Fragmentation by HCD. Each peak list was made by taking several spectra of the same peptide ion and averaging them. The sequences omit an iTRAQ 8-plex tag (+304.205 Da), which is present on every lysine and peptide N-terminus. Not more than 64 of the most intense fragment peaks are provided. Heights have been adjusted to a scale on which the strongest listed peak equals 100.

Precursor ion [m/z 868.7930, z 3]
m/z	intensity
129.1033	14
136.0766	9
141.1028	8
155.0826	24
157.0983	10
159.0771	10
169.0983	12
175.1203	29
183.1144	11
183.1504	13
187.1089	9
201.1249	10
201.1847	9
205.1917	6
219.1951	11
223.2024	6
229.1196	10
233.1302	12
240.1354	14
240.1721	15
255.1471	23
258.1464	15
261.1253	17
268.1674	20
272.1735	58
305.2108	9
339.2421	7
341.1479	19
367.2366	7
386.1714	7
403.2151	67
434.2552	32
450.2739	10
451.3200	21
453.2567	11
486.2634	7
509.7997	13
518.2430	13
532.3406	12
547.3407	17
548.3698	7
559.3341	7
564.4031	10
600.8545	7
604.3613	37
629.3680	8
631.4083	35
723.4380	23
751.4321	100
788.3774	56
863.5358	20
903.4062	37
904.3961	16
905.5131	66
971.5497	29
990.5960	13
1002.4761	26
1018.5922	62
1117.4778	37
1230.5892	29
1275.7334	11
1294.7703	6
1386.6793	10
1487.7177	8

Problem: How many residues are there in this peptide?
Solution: It contains 22 residues.

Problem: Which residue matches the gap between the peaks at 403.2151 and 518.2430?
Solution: Spacing 115.0279 -> aspartate (D), residue mass 115.0269.

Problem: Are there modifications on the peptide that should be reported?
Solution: No, none.

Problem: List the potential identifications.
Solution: ELGFPGLVTGVLDVDGNVDMPR
Confidence: very high, 99%

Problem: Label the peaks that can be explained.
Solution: 129.1033 int GV-CO; 155.0826 int PG; 157.0983 int GV; 159.0771 int TG; 175.1203 y1; 183.1144 int VT-H2O; 201.1249 int VT; 229.1196 int LD; 240.1354 int VTG-H2O; 255.1471 y2-NH3; 258.1464 int VTG; 268.1674 int PGL; 272.1735 y2; 305.2108 tag ion; 367.2366 int PGLV; 386.1714 int VDGN; 403.2151 y3; 434.2552 b1; 518.2430 y4; 547.3407 b2; 604.3613 b3; 723.4380 a4; 751.4321 b4; 788.3774 y7; 903.4062 y8; 904.3961 y8 13C; 905.5131 b6; 990.5960 a7; 1002.4761 y9; 1018.5922 b7; 1230.5892 y11; 1275.7334 b10; 1386.6793 y13; 1487.7177 y14

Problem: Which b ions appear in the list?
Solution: b1, b2, b3, b4, b6, b7 and b10.

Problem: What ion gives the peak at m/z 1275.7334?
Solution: mz=1275.7334; ion=b10; description=the first 10 residues (ELGFPGLVTG), charge 1+